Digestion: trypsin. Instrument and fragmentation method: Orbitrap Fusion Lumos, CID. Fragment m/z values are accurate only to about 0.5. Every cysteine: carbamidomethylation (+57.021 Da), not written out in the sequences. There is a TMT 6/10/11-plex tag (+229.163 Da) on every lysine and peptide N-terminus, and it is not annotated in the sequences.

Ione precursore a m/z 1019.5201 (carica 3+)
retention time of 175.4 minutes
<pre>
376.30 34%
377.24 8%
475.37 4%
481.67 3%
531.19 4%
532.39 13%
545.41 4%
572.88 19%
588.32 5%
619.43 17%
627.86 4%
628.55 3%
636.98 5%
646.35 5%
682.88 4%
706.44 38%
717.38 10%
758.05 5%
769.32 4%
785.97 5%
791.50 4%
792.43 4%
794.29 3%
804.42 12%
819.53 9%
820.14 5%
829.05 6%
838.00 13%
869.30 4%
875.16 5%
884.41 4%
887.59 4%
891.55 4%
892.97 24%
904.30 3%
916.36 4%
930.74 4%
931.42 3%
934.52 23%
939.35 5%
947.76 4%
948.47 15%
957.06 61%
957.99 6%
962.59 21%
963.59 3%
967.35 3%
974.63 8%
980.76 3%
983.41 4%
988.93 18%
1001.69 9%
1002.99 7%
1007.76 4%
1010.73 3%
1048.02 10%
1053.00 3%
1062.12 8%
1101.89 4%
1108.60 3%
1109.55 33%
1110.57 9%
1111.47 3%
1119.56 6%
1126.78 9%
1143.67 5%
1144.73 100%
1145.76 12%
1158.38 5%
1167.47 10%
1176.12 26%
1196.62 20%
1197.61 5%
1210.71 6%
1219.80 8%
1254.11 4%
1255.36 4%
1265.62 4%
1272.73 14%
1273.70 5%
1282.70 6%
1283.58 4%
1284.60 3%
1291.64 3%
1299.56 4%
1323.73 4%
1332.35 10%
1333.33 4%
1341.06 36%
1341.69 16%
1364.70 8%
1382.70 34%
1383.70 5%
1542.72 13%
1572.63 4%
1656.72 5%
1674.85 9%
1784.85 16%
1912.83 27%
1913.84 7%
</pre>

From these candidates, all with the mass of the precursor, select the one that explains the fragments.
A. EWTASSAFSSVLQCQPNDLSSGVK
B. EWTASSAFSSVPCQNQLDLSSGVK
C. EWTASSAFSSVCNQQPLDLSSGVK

Which one? C, EWTASSAFSSVCNQQPLDLSSGVK. Count the b and y ions that match: 28 for A, 26 for B and 33 for C.

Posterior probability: 99%
Ions assigned: 1144.73 [y9] | 957.06 [b15^2] | 706.44 [y5] | 1341.06 [b23^2] | 1382.70 [b11] | 376.30 [y1] | 1109.55 [b8] | 1912.83 [b15] | 1176.12 [b19^2] | 892.97 [b14^2] | 934.52 [y7] | 962.59 [b7] | 1196.62 [b9] | 572.88 [y9^2] | 619.43 [y4] | 1784.85 [b14] | 1272.73 [y10] | 838.00 [y13^2] | 532.39 [y3] | 1542.72 [b12] | 804.42 [b5] | 1145.76 [y9 13C] | 1048.02 [y17^2] | 1332.35 [b23-H2O^2] | 717.38 [b4] | 819.53 [y6] | 1110.57 [b8 13C] | 1126.78 [y9-H2O or y19^2] | 1674.85 [y13] | 1364.70 [b11-H2O] | 974.63 [y16^2] | 377.24 [y1 13C] | 1062.12 [b17^2] | 1219.80 [b20^2] | 1913.84 [b15 13C] | 1282.70 [b22-H2O^2] | 1119.56 [b18^2] | 636.98 [y10^2] | 1273.70 [y10 13C] | 758.05 [y12^2] | 646.35 [b3] | 1383.70 [b11 13C] | 1197.61 [b9 13C] | 1656.72 [b13] | 1265.62 [b10-H2O] | 891.55 [b6] | 545.41 [b2] | 475.37 [y2] | 1254.11 [b21-H2O^2] | 887.59 [y14^2] | 1053.00 [b17-H2O^2] | 1291.64 [b22^2] | 963.59 [b7 13C]